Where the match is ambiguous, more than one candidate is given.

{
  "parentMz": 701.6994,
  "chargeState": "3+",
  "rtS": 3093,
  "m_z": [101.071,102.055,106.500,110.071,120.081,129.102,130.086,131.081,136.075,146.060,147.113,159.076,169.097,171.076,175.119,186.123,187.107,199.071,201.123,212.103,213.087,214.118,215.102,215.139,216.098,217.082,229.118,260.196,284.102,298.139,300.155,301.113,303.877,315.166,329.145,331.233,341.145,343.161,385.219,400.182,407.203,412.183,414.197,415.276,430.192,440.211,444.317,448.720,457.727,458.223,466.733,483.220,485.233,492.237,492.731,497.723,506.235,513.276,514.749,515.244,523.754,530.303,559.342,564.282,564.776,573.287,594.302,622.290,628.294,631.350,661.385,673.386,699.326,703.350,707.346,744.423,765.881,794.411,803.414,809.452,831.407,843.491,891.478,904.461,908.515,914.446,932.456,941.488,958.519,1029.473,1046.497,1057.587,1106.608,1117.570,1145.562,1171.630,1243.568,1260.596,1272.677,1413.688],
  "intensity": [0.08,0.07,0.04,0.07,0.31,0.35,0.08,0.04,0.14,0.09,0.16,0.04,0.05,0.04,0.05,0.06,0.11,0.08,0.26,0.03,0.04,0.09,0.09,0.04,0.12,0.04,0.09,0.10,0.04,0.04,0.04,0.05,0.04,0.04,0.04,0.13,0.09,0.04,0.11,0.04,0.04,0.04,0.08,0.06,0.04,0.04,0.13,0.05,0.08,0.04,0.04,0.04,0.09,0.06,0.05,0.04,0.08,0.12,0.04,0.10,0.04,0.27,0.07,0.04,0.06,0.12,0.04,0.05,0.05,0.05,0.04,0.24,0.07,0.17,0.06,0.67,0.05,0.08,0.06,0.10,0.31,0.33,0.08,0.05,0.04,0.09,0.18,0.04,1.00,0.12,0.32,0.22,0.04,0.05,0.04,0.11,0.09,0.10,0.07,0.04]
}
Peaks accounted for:
y1 +K: 147.11
y2 +L: 260.20
y3 +A: 331.23
y4 +L: 444.32
y5 +D: 559.34
y6 +N: 673.39
y7 +A: 744.42
y8 +V: 843.49
y9 +D: 958.52
y10 +V: 1057.59
y11 +N: 1171.63
y12 +T: 1272.68
b2 +DL: 229.12
b3 +R: 385.22
b4 +Q: 513.28
b5 +W(+3.99): 703.35
b6 +Q: 831.41
b7 +T: 932.46
b7^2: 466.73
b8 +N: 1046.50
b8^2: 523.75
b9 +V: 1145.56
b9^2: 573.29
b10 +D: 1260.60
y1-H2O: 129.10
y1-NH3: 130.09
y9-NH3: 941.49
b6-H2O^2: 407.20
b7-H2O: 914.45
b7-H2O^2: 457.73
b7-NH3^2: 458.22
b8-NH3: 1029.47
b8-H2O^2: 514.75
b8-NH3^2: 515.24
b9-H2O^2: 564.28
b9-NH3^2: 564.78
b10-NH3: 1243.57
b10-NH3^2: 622.29
b12-NH3^2: 707.35
a2: 201.12
a6: 803.41
a7: 904.46
a9: 1117.57
int. NV-CO: 186.12
int. VD-CO: 187.11
int. NV: 214.12
int. VD: 215.10
int. TN: 216.10
int. DLA: 300.16
int. AND: 301.11
int. TNV: 315.17
int. NVD: 329.15
int. NDL: 343.16
int. DVAN: 400.18
int. ANDL: 414.20
int. TNVD: 430.19
immonium Q: 101.07
Candidate sequences: {"DLRQW(+3.99)QTNVDVANDLALK": "strong"}
PTMs: oxidation to kynurenine on W5; Theoretical neutral mass: 2102.0756 Da; Precursor mass error: +0.4 ppm; Intensity explained: 72%; Backbone bonds with an ion: 16 of 17; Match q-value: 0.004; From protein: Dystrophin (DMD, P11532); Location: 2629-2646; Neutral mass: 2102.076 Da; Stretches of unproven order: D1-L2

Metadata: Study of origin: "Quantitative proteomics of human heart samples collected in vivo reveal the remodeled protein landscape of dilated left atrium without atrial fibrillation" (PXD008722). The sample material stems from Homo sapiens. Experimental condition: material: right atrium biopsy; clinical group: mitral valve regurgitation; fraction: 9. Digestion: trypsin. The measurements used Q Exactive as the mass spectrometer and HCD for fragmentation.